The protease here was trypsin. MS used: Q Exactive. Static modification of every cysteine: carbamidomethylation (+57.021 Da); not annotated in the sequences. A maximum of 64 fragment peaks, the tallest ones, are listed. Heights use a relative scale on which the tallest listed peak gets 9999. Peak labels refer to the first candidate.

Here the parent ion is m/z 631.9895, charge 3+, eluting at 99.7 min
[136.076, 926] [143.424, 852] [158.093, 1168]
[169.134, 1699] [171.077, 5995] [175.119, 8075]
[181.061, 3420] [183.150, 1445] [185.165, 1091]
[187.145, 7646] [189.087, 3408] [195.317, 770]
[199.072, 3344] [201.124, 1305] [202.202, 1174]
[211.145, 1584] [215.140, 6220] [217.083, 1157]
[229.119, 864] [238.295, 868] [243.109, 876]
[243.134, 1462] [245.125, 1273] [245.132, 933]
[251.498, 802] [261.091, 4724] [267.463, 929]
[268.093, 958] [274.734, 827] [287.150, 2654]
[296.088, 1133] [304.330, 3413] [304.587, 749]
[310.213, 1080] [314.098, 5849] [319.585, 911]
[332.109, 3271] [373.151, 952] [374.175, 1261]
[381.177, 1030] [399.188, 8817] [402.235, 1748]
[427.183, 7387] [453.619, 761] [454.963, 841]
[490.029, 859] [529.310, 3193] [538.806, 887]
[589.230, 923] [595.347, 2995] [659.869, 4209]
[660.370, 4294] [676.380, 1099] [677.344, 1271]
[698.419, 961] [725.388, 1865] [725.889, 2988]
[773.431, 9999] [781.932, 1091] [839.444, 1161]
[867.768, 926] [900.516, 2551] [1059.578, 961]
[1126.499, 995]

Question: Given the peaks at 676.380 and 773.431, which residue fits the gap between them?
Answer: The residue matching the gap of 97.051 is proline (P), residue mass 97.053.

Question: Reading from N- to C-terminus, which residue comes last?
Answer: Arginine (R).

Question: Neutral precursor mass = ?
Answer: Subtract 1.00728 from the m/z and multiply the result by 3: 1892.947 Da.

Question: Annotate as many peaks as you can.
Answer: 158.093 is y1-NH3, 175.119 is y1, 183.150 is int(PI-CO), 189.087 is a2, 199.072 is b2-H2O, 201.124 is int(IS), 211.145 is int(PI), 215.140 is int(EL-CO), 217.083 is b2, 229.119 is int(DL), 243.134 is int(EL), 245.125 is y2-NH3, 245.132 is int(LM), 261.091 is int(ME), 314.098 is b3-H2O, 332.109 is b3, 374.175 is int(LME), 427.183 is b4-H2O, 529.310 is y5, 538.806 is y9^2+, 595.347 is y10^2+, 659.869 is y11^2+, 660.370 is y11^2+ isotope, 676.380 is y6, 725.388 is y12^2+, 725.889 is y12^2+ isotope, 773.431 is y7, 781.932 is y13^2+, 839.444 is y14^2+, 1059.578 is y9-NH3

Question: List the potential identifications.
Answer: ESDLMELFRPFGPISR, probability 0.99

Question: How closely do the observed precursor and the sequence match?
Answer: Calculated m/z: 631.9891; error: +0.6 ppm.

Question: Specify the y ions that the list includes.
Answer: y1, y5, y6, y7, y9, y10, y11, y12, y13 and y14.

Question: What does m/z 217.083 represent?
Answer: The peak at m/z 217.083 comes from b2, that is, the first 2 residues (ES), charge 1+.